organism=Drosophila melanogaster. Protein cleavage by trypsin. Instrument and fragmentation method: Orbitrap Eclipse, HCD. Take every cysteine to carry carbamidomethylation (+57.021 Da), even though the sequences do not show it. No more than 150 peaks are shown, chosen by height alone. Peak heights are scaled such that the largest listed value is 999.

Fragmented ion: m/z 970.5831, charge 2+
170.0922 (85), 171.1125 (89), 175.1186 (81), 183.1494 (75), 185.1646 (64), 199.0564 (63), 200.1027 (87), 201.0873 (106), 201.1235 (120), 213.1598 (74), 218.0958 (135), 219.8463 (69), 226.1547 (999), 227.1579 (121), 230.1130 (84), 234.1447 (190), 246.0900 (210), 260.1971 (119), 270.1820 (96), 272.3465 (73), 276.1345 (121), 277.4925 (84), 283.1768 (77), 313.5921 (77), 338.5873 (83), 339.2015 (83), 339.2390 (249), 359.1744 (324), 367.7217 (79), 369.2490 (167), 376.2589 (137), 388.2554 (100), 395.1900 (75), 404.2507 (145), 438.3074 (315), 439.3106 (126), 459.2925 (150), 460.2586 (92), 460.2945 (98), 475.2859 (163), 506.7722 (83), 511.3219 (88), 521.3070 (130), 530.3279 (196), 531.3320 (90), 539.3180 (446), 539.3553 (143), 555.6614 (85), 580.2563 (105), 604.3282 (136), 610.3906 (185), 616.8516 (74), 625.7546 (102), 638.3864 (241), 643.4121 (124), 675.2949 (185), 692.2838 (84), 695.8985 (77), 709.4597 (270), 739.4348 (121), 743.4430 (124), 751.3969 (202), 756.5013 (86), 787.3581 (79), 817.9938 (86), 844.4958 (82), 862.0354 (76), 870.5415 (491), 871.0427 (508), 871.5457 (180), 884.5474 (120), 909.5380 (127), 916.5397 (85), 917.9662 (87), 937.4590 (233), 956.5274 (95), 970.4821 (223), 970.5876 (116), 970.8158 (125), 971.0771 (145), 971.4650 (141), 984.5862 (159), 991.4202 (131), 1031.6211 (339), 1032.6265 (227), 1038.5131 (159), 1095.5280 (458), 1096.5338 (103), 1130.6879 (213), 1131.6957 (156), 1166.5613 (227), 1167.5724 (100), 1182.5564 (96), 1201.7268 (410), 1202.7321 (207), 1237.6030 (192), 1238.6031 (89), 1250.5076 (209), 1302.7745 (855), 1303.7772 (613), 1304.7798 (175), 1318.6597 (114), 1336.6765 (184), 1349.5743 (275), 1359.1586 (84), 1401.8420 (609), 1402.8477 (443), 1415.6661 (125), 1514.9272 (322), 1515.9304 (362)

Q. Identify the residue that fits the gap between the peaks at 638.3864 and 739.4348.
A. The difference is 101.0484, which corresponds to threonine (T), residue mass 101.0477.

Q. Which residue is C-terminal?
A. Lysine [K].

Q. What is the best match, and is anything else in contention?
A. AEPKLVTAVFQILAAQLK (very high)

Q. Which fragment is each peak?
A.
201.0873 → b2
260.1971 → y2
339.2390 → internal-PKL
369.2490 → internal-ILAA
388.2554 → y3
438.3074 → internal-PKLV
439.3106 → internal-PKLV isotope
459.2925 → y4
460.2945 → y4 isotope
511.3219 → a5
521.3070 → b5-H2O
530.3279 → y5
531.3320 → y5 isotope
539.3180 → b5
539.3553 → internal-PKLVT
610.3906 → a6
638.3864 → b6
643.4121 → y6
739.4348 → b7
756.5013 → y7
862.0354 → y16-NH3++
870.5415 → y16++
871.0427 → y16++ isotope
871.5457 → y16++ 2nd isotope
884.5474 → y8
909.5380 → b9
1031.6211 → y9
1032.6265 → y9 isotope
1130.6879 → y10
1131.6957 → y10 isotope
1201.7268 → y11
1202.7321 → y11 isotope
1302.7745 → y12
1303.7772 → y12 isotope
1304.7798 → y12 2nd isotope
1401.8420 → y13
1402.8477 → y13 isotope
1514.9272 → y14
1515.9304 → y14 isotope
Probably mixed in: NMITGTSQADCAVLIVAAGTGEFEAGISK, charge 3, m/z 971.14; its peaks: y2 234.1447, b2 246.0900, b3 359.1744, y4 404.2507, y5 475.2859, y6 604.3282, y7 751.3969, y9 937.4590, y10 1038.5131, y11 1095.5280, y12 1166.5613, y13 1237.6030, b12 1250.5076, y14 1336.6765, b13 1349.5743